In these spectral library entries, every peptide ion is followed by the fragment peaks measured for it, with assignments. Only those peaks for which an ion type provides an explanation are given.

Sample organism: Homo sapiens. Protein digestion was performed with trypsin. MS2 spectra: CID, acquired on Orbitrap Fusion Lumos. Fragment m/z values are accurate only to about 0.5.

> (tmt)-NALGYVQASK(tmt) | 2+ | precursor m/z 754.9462
-----
344.27=0.285 b1
415.35=0.496 b2
463.37=0.239 y2
528.37=0.645 b3
534.43=0.329 y3
585.46=0.360 b4
662.51=0.507 y4
720.52=0.338 a5
746.16=0.552 p-H2O²⁺
761.51=0.237 y5
847.59=0.426 b6
975.59=0.277 b7
981.64=1.000 y7
1046.68=0.246 b8
1094.72=0.467 y8
1165.71=0.287 y9
-----
Reliability: confident

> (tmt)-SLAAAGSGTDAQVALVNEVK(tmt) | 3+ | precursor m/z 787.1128
-----
376.36=0.598 y1
377.34=0.110 y1 M+1
475.47=0.310 y2
476.47=0.076 y2 M+1
501.47=0.075 b3
566.64=0.085 b11²⁺
572.44=0.078 b4
604.51=0.109 y3
630.69=0.085 b12²⁺
643.54=0.112 b5
680.27=0.789 b13²⁺
701.51=0.110 y4-NH3
715.82=1.000 b14²⁺
718.56=0.511 y4
719.52=0.248 y4 M+1
758.75=0.089 y12²⁺
771.97=0.196 b15²⁺
817.58=0.217 y5
818.64=0.121 y5 M+1
821.95=0.806 b16²⁺
930.71=0.109 y6
931.69=0.070 y6 M+1
943.03=0.172 b18²⁺
992.58=0.109 b19²⁺
1001.73=0.155 y7
1002.71=0.120 y7 M+1
-----
Reliability: confident